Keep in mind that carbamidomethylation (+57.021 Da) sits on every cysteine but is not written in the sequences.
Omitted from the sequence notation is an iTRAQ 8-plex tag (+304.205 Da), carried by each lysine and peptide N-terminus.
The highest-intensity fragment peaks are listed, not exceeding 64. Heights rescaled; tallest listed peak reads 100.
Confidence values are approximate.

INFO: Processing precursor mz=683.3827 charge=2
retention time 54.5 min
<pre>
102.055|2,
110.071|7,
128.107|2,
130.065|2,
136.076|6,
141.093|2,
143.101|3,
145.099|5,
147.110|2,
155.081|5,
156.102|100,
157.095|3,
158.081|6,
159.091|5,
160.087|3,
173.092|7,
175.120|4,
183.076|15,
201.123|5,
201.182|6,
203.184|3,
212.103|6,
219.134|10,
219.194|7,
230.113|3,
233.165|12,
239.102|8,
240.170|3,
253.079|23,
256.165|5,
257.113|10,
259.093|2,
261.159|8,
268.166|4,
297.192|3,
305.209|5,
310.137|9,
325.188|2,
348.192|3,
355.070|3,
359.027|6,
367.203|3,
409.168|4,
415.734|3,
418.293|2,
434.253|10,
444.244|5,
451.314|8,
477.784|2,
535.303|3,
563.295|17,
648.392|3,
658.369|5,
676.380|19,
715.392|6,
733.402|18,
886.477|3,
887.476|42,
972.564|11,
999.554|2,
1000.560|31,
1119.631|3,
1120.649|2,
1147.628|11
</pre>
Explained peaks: 102.055 = immonium E | 201.123 = y2-18 | 212.103 = GPG internal | 219.134 = y2 | 268.166 = IGP internal | 325.188 = IGPG internal | 348.192 = y3-18 | 434.253 = b1 | 535.303 = a2 | 563.295 = b2 | 648.392 = a3 | 658.369 = b3-18 | 676.380 = b3 | 715.392 = b4-18 | 733.402 = b4 | 887.476 = b6 | 972.564 = a7 | 1000.560 = b7 | 1119.631 = a8 | 1147.628 = b8
Best hit: EEIGPGLFLS
Chance of being right: 0.99
Modifications: only the fixed ones
Molecular formula: C56[13C]7H100N13[15N]O19
Monoisotopic mass: 1364.7494 Da
Error: +1.0 ppm
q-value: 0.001
Protein: tRNA (cytosine(34)-C(5))-methyltransferase (C7M84_023364, A0A3R7PE78)
Protein positions: 529-538
Precursor neutral mass: 1364.751 Da
Residues whose order the peaks leave open: P5-G6, L9-S10

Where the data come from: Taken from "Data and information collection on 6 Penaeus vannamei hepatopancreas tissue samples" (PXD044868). The sample is from Penaeus vannamei. Experimental condition: material: hepatopancreas; treatment: white spot syndrome virus infection; time: 12 h post infection. The peptides result from digestion with trypsin. Spectra from Q Exactive HF.